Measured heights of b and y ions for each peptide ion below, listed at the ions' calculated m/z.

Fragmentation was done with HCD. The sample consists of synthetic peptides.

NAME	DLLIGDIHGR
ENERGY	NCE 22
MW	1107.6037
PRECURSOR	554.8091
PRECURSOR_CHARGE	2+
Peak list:
175.119 : 5 y1
229.118 : 51 b2
232.140 : 7 y2
327.670 : 3 y6++
342.202 : 76 b3
369.199 : 7 y3
384.212 : 23 y7++
440.754 : 56 y8++
455.286 : 17 b4
497.296 : 7 y9++
512.308 : 3 b5
597.310 : 9 y5
627.335 : 4 b6
654.332 : 100 y6
740.419 : 2 b7
767.416 : 68 y7
877.478 : 5 b8
880.500 : 16 y8
934.499 : 2 b9

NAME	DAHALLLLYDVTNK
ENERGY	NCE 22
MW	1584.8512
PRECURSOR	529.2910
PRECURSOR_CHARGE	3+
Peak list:
147.113 : 1 y1
231.140 : 1 y4++
261.156 : 3 y2
288.653 : 1 y5++
311.171 : 2 b6++
324.130 : 1 b3
362.203 : 11 y3
367.713 : 15 b7++
370.185 : 40 y6++
395.167 : 2 b4
424.255 : 19 b8++
426.727 : 22 y7++
461.272 : 17 y4
483.269 : 4 y8++
505.787 : 5 b9++
508.251 : 10 b5
539.811 : 1 y9++
563.301 : 4 b10++
576.299 : 57 y5
612.835 : 1 b11++
621.336 : 47 b6
663.359 : 1 b12++
734.420 : 100 b7
739.362 : 100 y6
847.504 : 35 b8
852.446 : 22 y7
965.530 : 2 y8
1010.567 : 1 b9
1125.594 : 2 b10

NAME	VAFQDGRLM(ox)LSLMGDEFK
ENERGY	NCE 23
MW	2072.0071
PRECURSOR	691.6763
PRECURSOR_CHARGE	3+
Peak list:
147.113 : 4 y1
171.113 : 35 b2
294.181 : 8 y2
318.181 : 9 b3
444.240 : 2 b8++
446.240 : 3 b4
517.758 : 21 b9++
561.267 : 11 b5
574.300 : 10 b10++
593.778 : 3 y10++
595.272 : 18 y5
617.816 : 15 b11++
726.313 : 24 y6
756.881 : 32 y13++
814.395 : 70 y14++
839.397 : 12 y7
878.424 : 91 y15++
926.429 : 13 y8
951.958 : 100 y16++
987.477 : 46 y17++
1039.513 : 12 y9

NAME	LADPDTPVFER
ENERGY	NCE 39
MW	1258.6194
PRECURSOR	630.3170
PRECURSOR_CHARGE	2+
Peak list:
175.119 : 52 y1
185.128 : 42 b2
300.155 : 19 b3
304.162 : 7 y2
324.179 : 11 y5++
374.703 : 3 y6++
451.230 : 21 y3
480.743 : 5 y8++
550.298 : 13 y4
647.351 : 100 y5
748.399 : 72 y6
863.426 : 26 y7
960.479 : 64 y8
1075.505 : 6 y9
1146.543 : 3 y10

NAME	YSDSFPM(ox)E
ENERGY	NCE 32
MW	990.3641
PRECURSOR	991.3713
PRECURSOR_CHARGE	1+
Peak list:
251.103 : 3 b2
295.096 : 21 y2
366.130 : 2 b3
392.149 : 100 y3
453.162 : 3 b4
539.217 : 3 y4
600.230 : 1 b5